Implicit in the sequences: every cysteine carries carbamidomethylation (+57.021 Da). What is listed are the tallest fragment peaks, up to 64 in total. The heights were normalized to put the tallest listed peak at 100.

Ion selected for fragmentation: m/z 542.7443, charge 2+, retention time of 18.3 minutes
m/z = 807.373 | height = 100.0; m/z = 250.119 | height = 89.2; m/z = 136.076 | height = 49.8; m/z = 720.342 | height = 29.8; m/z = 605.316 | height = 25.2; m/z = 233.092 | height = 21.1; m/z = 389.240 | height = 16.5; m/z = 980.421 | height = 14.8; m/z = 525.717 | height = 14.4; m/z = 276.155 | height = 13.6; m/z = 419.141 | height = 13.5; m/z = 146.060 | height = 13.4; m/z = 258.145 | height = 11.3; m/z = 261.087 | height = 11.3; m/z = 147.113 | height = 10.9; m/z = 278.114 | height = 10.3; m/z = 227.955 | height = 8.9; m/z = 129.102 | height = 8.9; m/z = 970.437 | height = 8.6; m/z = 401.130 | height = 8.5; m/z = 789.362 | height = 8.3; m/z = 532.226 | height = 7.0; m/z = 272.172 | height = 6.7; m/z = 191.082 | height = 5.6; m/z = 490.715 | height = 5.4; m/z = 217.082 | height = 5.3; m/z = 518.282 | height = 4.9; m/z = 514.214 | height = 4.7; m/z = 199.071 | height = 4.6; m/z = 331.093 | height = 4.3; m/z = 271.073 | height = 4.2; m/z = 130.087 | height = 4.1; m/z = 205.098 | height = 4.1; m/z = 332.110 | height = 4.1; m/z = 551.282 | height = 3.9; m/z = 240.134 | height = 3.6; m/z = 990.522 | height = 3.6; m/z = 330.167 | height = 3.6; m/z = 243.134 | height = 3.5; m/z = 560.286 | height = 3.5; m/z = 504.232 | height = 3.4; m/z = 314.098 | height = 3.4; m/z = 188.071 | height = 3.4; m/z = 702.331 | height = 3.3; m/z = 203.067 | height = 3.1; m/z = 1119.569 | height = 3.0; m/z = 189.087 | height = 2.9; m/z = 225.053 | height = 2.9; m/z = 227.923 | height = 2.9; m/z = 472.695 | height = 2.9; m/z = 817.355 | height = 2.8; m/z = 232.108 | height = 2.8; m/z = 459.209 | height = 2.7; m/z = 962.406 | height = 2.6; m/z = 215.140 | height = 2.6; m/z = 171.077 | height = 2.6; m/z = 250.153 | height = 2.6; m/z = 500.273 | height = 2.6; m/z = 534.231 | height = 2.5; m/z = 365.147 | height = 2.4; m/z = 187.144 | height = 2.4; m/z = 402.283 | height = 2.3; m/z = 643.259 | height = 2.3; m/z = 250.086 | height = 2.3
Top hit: NYSDSELEK
ID confidence: 99%
Competing matches: none
Modifications: none; Chemical formula: C45H69N11O20; Theoretical neutral mass: 1083.4720 Da; Explained intensity: 72%; Cleavages seen: 8 of 8; Order taken from the database: none
Identified fragments: 129.102 is y1-H2O | 130.087 is y1-NH3 | 136.076 is immonium Y | 147.113 is y1 | 189.087 is int SE-CO | 199.071 is int SE-H2O | 203.067 is int SD | 215.140 is int EL-CO | 217.082 is int SE | 243.134 is int EL | 250.119 is a2 | 258.145 is y2-H2O | 261.087 is b2-NH3 | 276.155 is y2 | 278.114 is b2 | 314.098 is int DSE-H2O | 330.167 is int SEL | 332.110 is int DSE | 365.147 is b3 | 389.240 is y3 | 419.141 is int SDSE | 459.209 is int SELE | 500.273 is y4-H2O | 518.282 is y4 | 534.231 is p-NH3 2+ | 605.316 is y5 | 702.331 is y6-H2O | 720.342 is y6 | 789.362 is y7-H2O | 807.373 is y7 | 970.437 is y8

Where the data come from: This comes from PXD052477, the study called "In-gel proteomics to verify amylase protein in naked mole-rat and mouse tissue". The study covers Mus musculus and Heterocephalus glaber. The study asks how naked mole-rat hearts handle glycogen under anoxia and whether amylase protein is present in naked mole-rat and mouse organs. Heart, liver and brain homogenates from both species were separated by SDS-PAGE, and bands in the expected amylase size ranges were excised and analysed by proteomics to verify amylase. Conditions of this sample: extract: in-gel tryptic digest. Peptides were generated by digestion with trypsin. The instrument in this experiment was Orbitrap Exploris 480; ions were fragmented by HCD.